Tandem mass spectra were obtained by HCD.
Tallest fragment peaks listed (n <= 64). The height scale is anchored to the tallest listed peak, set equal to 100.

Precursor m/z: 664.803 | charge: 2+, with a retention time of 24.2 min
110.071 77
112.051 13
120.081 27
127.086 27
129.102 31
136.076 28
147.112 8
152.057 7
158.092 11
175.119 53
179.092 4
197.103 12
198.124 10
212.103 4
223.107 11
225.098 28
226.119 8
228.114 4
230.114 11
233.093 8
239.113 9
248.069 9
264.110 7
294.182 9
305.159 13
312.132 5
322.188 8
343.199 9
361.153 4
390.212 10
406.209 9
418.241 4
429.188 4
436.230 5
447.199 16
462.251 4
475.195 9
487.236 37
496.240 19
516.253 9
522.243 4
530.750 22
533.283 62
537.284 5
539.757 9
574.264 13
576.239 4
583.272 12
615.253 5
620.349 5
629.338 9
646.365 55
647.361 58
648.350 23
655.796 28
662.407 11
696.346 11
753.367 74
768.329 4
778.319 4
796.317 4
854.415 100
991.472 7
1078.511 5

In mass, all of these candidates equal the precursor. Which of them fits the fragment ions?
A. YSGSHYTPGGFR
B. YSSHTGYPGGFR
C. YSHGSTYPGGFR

Option: B; peptide: YSSHTGYPGGFR. Series b and y, matched ions: 9 for A, 14 for B and 10 for C.

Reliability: very high, 99%
Peaks accounted for: 175.119 = y1; 322.188 = y2; 436.230 = y4; 533.283 = y5; 696.346 = y6; 753.367 = y7; 854.415 = y8; 991.472 = y9; 496.240 = y9^2; 1078.511 = y10; 539.757 = y10^2; 583.272 = y11^2; 475.195 = b4; 576.239 = b5; 158.092 = y1-NH3; 305.159 = y2-NH3; 516.253 = y5-NH3; 487.236 = y9-H2O^2; 530.750 = y10-H2O^2; 574.264 = y11-H2O^2; 233.093 = b2-H2O; 615.253 = b6-H2O; 778.319 = b7-H2O; 223.107 = a2; 447.199 = a4; 655.796 = parent-H2O^2; 197.103 = internal-SH-CO; 212.103 = internal-PGG; 225.098 = internal-SH; 239.113 = internal-HT; 312.132 = internal-SSH; 110.071 = imm H; 120.081 = imm F; 136.076 = imm Y